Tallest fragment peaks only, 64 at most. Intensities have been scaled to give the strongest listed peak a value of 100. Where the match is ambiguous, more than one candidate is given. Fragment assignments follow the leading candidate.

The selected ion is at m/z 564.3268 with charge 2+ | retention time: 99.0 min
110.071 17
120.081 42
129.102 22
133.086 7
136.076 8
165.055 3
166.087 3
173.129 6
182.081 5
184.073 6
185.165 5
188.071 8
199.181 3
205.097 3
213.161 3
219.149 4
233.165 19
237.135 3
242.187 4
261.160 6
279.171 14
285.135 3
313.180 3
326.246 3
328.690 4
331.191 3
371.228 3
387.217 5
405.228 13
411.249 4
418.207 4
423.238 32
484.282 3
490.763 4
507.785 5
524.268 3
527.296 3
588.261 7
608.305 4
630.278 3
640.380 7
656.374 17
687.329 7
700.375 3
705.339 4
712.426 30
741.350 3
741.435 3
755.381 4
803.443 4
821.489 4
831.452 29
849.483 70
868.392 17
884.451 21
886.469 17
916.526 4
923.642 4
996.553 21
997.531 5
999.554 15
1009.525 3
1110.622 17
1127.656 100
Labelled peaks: {"279.171": "y_2", "886.469": "y_7", "999.554": "y_8", "242.187": "b_2", "371.228": "b_3", "712.426": "b_6", "849.483": "b_7", "996.553": "b_8", "261.160": "y_2-H2O", "821.489": "a_7", "1127.656": "parent", "110.071": "immonium H", "120.081": "immonium F"}
Call: KLEELVHFL (near certain)
Modified residues: none
Elemental formula: C54H86N12O14
Monoisotopic mass: 1126.6386 Da
Error: +0.4 ppm
Intensity explained: 48%
Backbone bonds with an ion: 6 of 8
Protein: Inositol 1,4,5-triphosphate receptor associated 1 (IRAG1, Q9Y6F6)
Organism: Homo sapiens
Observed mass: 1126.639 Da
Stretches of unproven order: E4-V6

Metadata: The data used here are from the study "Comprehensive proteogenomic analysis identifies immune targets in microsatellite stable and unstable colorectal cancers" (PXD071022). Material from Homo sapiens was analysed. Conditions of this sample: material: primary tumor tissue (colon); clinical group: gastrointestinal stromal tumor; extract: HLA class I peptides (W6/32 immunoprecipitation). The peptides were measured without protease digestion. Tandem mass spectra were obtained on Orbitrap Ascend.